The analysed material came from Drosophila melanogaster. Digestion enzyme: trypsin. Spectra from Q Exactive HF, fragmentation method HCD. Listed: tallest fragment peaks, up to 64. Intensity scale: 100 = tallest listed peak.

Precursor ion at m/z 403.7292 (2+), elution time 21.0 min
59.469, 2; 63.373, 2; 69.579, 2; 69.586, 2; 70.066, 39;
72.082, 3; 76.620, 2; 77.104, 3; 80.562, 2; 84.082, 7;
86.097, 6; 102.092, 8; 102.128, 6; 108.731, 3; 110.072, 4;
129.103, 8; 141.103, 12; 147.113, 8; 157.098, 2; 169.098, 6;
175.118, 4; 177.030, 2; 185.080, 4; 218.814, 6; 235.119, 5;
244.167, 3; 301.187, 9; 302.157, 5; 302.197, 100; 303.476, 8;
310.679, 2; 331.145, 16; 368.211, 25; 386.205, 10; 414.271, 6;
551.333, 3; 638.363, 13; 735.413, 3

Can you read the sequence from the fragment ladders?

Precursor (2+) at m/z 403.7292: neutral mass 805.444 Da.

Start at 19.018 (water plus a proton) and follow the y series from the C-terminus:
y1 147.113: +128.095 = K
y2 244.167: +97.054 = P
y3 301.187: +57.020 = G
y4 414.271: +113.084 = L/I
y5 551.333: +137.062 = H
y6 638.363: +87.030 = S
y7 735.413: +97.050 = P
End of the y ladder to MH+: 71.04 = A

It matches APSHLGPK, which is 805.445 Da by calculation. Telling L from I takes more than these masses.

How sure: 99%
What each peak is: imm(P) = 70.066, y7++ = 368.211, y6 = 638.363, a2 = 141.103, y3 = 301.187, y1-H2O = 129.103, y1 = 147.113, imm(K-NH3) = 84.082, imm(L/I) = 86.097, b2 = 169.098, y4 = 414.271, imm(H) = 110.072, y5 = 551.333, y7 = 735.413, y2 = 244.167, y6-H2O++ = 310.679